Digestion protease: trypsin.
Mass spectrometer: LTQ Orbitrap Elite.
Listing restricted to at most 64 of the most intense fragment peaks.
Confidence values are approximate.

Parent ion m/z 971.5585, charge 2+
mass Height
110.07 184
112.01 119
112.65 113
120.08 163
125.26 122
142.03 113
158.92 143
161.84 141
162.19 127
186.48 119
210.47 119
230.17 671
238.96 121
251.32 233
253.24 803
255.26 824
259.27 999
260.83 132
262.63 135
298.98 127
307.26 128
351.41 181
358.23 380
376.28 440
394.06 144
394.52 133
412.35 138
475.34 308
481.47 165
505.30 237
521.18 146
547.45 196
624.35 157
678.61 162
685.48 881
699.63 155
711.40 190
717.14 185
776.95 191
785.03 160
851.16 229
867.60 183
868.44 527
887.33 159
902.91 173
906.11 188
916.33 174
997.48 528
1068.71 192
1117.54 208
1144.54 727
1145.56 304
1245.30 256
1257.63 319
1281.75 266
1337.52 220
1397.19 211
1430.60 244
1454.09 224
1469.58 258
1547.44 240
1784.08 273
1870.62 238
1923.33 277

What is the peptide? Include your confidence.
(tmt)-QFSFEEFIPIVK(tmt) 0.99

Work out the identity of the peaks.
376.28 → y1+ +K(tmt)
475.34 → y2+ +V
685.48 → y4+ +PI
358.23 → b1+ +(tmt)-Q
505.30 → b2+ +F
868.44 → b5+ +SFE
997.48 → b6+ +E
1144.54 → b7+ +F
1257.63 → b8+ +I
120.08 → F immonium
230.17 → tag ion

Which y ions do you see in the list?
y1, y2 and y4.

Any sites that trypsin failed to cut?
The peptide contains none.

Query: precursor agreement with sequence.
The theoretical value, m/z 971.5581, yields a relative error of +0.4 ppm.

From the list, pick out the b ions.
b1, b2, b5, b6, b7 and b8.